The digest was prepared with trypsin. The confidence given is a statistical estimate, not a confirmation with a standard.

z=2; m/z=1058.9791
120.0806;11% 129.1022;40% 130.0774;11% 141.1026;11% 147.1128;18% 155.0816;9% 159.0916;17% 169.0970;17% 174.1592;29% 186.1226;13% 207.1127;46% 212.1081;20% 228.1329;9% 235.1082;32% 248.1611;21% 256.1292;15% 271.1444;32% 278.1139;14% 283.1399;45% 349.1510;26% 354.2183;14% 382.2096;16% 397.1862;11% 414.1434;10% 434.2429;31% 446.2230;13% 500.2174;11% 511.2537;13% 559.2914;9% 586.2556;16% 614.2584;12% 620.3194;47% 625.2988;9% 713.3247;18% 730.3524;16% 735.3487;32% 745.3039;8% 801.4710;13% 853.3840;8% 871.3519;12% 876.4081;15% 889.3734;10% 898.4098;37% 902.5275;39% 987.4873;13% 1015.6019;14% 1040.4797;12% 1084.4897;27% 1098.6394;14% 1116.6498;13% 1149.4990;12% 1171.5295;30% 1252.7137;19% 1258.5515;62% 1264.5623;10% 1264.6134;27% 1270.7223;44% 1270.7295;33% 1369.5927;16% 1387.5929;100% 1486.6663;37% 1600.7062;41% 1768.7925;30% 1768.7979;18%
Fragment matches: 1387.5929 [y10] | 1258.5515 [y9] | 620.3194 [y4] | 207.1127 [a2] | 283.1399 [internal NPA] | 1600.7062 [y12] | 129.1022 [y1-18] | 1486.6663 [y11] | 898.4098 [y6] | 735.3487 [y5] | 235.1082 [b2] | 434.2429 [y3] | 1171.5295 [y8] | 1084.4897 [y7] | 349.1510 [b3] | 248.1611 [y2] | 713.3247 [b7-17] | 1768.7979 [y14] | 147.1128 [y1] | 169.0970 [internal PA] | 159.0916 [W immonium] | 730.3524 [b7] | 382.2096 [internal PANV] | 1369.5927 [y10-18] | 278.1139 [internal YN] | 511.2537 [internal PANVE] | 614.2584 [b6-17] | 141.1026 [internal PA-28] | 397.1862 [internal NPAN] | 500.2174 [b5-17]
Leading candidate: AYNPANVESSWYDWWTK
P(correct): 90%
Other contenders: none
Share of listed intensity explained: 60%
Observed mass: 2115.944 Da